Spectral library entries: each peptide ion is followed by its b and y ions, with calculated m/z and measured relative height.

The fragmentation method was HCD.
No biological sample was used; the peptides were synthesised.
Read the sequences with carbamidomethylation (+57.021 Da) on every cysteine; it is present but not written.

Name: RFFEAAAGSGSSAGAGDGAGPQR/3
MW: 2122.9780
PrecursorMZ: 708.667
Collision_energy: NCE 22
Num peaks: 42
175.119 5 y1
397.203 5 b7^2
400.230 16 y3
414.702 8 y9^2
425.714 9 b8^2
443.212 21 y10^2
457.252 56 y4
469.230 5 b9^2
478.731 10 y11^2
497.741 7 b10^2
522.247 10 y12^2
528.289 9 y5
541.257 14 b11^2
584.773 7 b12^2
585.310 31 y6
594.274 5 y14^2
620.291 14 b13^2
648.802 47 b14^2
651.325 7 b5
666.300 9 y16^2
684.321 41 b15^2
700.337 37 y7
712.831 11 b16^2
722.362 18 b6
757.359 80 y8
770.345 10 b17^2
793.399 23 b7
798.856 12 b18^2
828.396 25 y9
834.374 31 b19^2
850.421 12 b8
862.885 9 b20^2
885.417 100 y10
937.453 10 b9
956.454 24 y11
994.474 8 b10
1043.486 12 y12
1081.506 11 b11
1168.538 9 b12
1187.540 4 y14
1239.575 13 b13
1296.597 5 b14

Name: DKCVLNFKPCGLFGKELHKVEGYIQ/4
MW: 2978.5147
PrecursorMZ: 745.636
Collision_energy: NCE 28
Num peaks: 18
147.076 100 y1
244.129 28 b2
260.160 20 y2
404.160 13 b3
503.228 8 b4
616.312 8 b5
659.008 6 y17^3
715.364 11 b18^3
758.062 5 b19^3
791.085 6 b20^3
826.438 12 y21^3
882.950 8 b15^2
907.461 81 b23^3
912.805 11 y23^3
939.483 18 y16^2
945.156 37 b24^3
988.009 13 y17^2
1005.519 7 b8

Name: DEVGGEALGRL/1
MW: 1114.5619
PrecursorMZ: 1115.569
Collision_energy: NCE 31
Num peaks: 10
345.224 4 y3
458.309 4 y4
529.346 29 y5
587.231 9 b6
658.268 14 b7
771.352 5 b8
772.431 5 y8
871.500 40 y9
984.474 19 b10
1000.542 100 y10

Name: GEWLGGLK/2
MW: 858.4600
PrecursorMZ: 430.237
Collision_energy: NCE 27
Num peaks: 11
147.113 7 y1
187.071 26 b2
244.166 1 y5^2
260.197 2 y2
317.218 5 y3
337.205 11 y6^2
373.151 11 b3
374.240 49 y4
486.235 1 b4
487.324 42 y5
673.403 100 y6

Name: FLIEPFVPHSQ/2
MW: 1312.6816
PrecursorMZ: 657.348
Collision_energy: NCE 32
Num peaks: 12
147.076 4 y1
261.160 70 b2
371.167 8 y3
374.244 13 b3
406.208 21 y7^2
468.220 100 y4
503.286 3 b4
567.289 9 y5
714.357 2 y6
811.410 45 y7
940.452 6 y8
1053.536 4 y9

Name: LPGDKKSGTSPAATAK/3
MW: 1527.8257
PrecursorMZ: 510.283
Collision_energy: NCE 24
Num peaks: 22
147.113 9 y1
211.144 16 b2
218.150 3 y2
279.666 8 y6^2
319.198 2 y3
320.195 4 b6^2
323.182 4 y7^2
383.193 8 b4
442.745 5 b9^2
486.261 15 b10^2
511.287 8 b5
558.325 21 y6
573.828 17 y12^2
605.825 4 b13^2
631.341 3 y13^2
645.357 8 y7
656.349 5 b14^2
659.852 84 y14^2
691.867 14 b15^2
708.378 100 y15^2
803.426 2 y9
890.458 3 y10

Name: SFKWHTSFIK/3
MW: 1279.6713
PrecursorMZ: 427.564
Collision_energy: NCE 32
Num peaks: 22
147.113 100 y1
235.108 39 b2
260.197 31 y2
343.674 9 b5^2
363.203 3 b3
366.706 19 y6^2
394.198 19 b6^2
407.265 17 y3
437.714 10 b7^2
459.745 18 y7^2
494.297 34 y4
511.248 3 b8^2
523.793 27 y8^2
549.282 6 b4
595.345 56 y5
597.327 11 y9^2
686.341 9 b5
732.404 46 y6
787.389 19 b6
874.421 4 b7
918.483 29 y7
1021.489 6 b8

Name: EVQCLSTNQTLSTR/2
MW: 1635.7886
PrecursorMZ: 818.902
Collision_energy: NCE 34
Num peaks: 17
175.119 13 y1
229.118 5 b2
276.167 8 y2
357.177 12 b3
363.199 29 y3
476.283 12 y4
517.208 6 b4
577.330 15 y5
630.292 1 b5
705.389 12 y6
717.324 1 b6
819.432 49 y7
920.480 33 y8
1007.512 100 y9
1120.596 39 y10
1280.626 42 y11
1408.685 8 y12

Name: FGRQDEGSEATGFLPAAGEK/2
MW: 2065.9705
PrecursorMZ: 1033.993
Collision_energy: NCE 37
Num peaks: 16
147.113 19 y1
333.177 33 y3
361.198 10 b3
404.214 42 y4
475.251 14 y5
572.304 100 y6
604.284 19 b5
618.268 13 b12^2
685.388 8 y7
733.326 12 b6
1006.422 18 b9
1077.460 11 b10
1235.529 22 b12
1382.597 33 b13
1495.681 29 b14
1734.808 6 b17

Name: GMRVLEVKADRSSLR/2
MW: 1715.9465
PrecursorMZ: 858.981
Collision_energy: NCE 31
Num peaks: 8
175.119 55 y1
189.069 17 b2
345.170 59 b3
462.267 57 y4
618.368 86 y5
628.351 21 b11^2
686.365 62 b6
771.925 100 b14^2

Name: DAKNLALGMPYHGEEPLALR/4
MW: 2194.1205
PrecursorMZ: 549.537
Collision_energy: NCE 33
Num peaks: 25
175.119 20 y1
187.071 3 b2
285.192 11 y5^2
288.203 3 y2
307.169 4 b6^2
315.166 9 b3
359.240 5 y3
429.209 16 b4
511.275 78 y9^2
542.293 49 b5
569.377 28 y5
575.275 4 b16^3
592.807 5 y10^2
613.330 45 b6
641.333 100 y11^2
670.359 4 y18^3
698.420 14 y6
706.853 17 y12^2
735.364 40 y13^2
783.436 18 b8
791.906 33 y14^2
827.462 12 y7
884.484 82 y8
1021.543 29 y9
1184.606 8 y10

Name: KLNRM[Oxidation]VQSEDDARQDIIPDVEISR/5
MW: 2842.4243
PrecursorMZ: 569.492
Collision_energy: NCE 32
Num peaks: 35
175.119 25 y1
188.121 1 y3^2
242.186 2 b2
262.151 20 y2
302.177 1 y5^2
330.187 1 b5^2
356.229 1 b3
375.235 38 y3
379.721 3 b6^2
408.217 30 y7^2
443.750 7 b7^2
464.759 1 y8^2
487.266 5 b8^2
504.278 43 y4
512.330 1 b4
520.591 2 b13^3
551.787 3 b9^2
563.278 2 b14^3
581.295 1 y15^3
601.620 100 b15^3
603.346 31 y5
609.301 4 b10^2
624.310 2 y16^3
639.315 14 b16^3
659.366 1 b5
666.814 6 b11^2
677.009 1 b17^3
718.373 21 y6
780.383 1 b13^2
815.426 29 y7
871.439 1 y15^2
901.926 31 b15^2
958.468 13 b16^2
1015.010 5 b17^2
1121.050 2 b19^2